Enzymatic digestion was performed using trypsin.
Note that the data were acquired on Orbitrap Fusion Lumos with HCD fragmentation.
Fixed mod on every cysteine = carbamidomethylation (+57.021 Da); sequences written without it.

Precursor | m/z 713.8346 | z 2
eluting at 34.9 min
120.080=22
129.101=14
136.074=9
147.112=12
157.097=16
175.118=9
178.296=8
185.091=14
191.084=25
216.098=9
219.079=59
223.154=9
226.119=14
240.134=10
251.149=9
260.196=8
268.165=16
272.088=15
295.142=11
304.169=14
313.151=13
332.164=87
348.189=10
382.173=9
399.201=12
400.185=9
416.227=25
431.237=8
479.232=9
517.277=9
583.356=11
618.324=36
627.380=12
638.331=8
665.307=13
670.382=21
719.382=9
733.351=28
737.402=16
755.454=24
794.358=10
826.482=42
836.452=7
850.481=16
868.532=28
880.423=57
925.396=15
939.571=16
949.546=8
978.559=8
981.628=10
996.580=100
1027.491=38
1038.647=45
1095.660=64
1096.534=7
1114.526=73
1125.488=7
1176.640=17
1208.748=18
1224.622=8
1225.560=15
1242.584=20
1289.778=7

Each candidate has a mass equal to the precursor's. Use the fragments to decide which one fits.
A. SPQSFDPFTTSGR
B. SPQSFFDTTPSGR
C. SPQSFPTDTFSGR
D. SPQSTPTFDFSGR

(B)
Matched b and y ions by option: 8 for A, 12 for B, 8 for C and 7 for D.

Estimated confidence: confident
Fragment ions: 120.080 -> F immonium; 157.097 -> a2; 175.118 -> y1; 185.091 -> b2; 295.142 -> b3-18; 313.151 -> b3; 382.173 -> b4-18; 399.201 -> y4-17; 400.185 -> b4; 416.227 -> y4; 517.277 -> y5; 618.324 -> y6; 733.351 -> y7; 880.423 -> y8; 1027.491 -> y9; 1114.526 -> y10; 1225.560 -> y11-17; 1242.584 -> y11
Likely interfering peptide: STNEAMEWMNSK (2+), giving 348.189 -> y3; 479.232 -> y4; 665.307 -> y5; 794.358 -> y6; 925.396 -> y7